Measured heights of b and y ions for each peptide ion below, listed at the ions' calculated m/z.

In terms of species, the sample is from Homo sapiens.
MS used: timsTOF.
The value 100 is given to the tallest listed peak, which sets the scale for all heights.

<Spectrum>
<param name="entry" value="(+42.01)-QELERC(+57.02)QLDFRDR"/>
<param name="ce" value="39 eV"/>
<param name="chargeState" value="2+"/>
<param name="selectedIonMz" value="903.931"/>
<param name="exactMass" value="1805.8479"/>
<masses>413.20 446.25 542.25 708.34 821.43 986.44 1265.62 1394.66</masses>
<heights>94 98 21 47 100 68 59 33</heights>
<ion>"b3" "y3" "b4" "y5" "y6" "b7" "y9" "y10"</ion>
</Spectrum>

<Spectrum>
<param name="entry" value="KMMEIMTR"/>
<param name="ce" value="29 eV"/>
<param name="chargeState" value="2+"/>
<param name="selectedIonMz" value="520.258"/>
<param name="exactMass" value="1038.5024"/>
<masses>260.14 276.17 391.18 407.21 520.23 520.29 633.31 649.33 764.35 780.37 865.40 911.41</masses>
<heights>8 19 19 15 23 10 8 45 7 86 11 100</heights>
<ion>"b2" "y2" "b3" "y3" "b4" "y4" "b5" "y5" "b6" "y6" "b7" "y7"</ion>
</Spectrum>

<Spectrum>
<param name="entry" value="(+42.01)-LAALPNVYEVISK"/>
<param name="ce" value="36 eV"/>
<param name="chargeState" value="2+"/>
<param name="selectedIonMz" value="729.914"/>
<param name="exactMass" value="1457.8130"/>
<masses>227.14 298.18 347.23 411.26 446.30 508.31 575.34 622.36 721.42 738.40 837.47 951.51 1048.57 1161.65 1232.69 1303.73</masses>
<heights>18 66 35 60 22 21 15 33 26 19 23 31 100 45 29 10</heights>
<ion>"b2" "b3" "y3" "b4" "y4" "b5" "y5" "b6" "b7" "y6" "y7" "y8" "y9" "y10" "y11" "y12"</ion>
</Spectrum>

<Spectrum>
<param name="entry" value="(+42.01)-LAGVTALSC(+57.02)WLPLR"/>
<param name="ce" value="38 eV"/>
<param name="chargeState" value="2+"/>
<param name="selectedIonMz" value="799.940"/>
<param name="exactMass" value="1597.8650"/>
<masses>284.16 288.20 383.23 385.26 484.28 498.34 555.31 668.40 684.42 755.43 844.45 931.48 1044.57 1101.54 1115.60 1214.62 1216.65 1372.74 1443.78</masses>
<heights>100 74 55 55 60 49 33 85 46 35 41 39 24 39 29 25 42 24 33</heights>
<ion>"b3" "y2" "b4" "y3" "b5" "y4" "b6" "b7" "y5" "b8" "y6" "y7" "y8" "b10" "y9" "b11" "y10" "y12" "y13"</ion>
</Spectrum>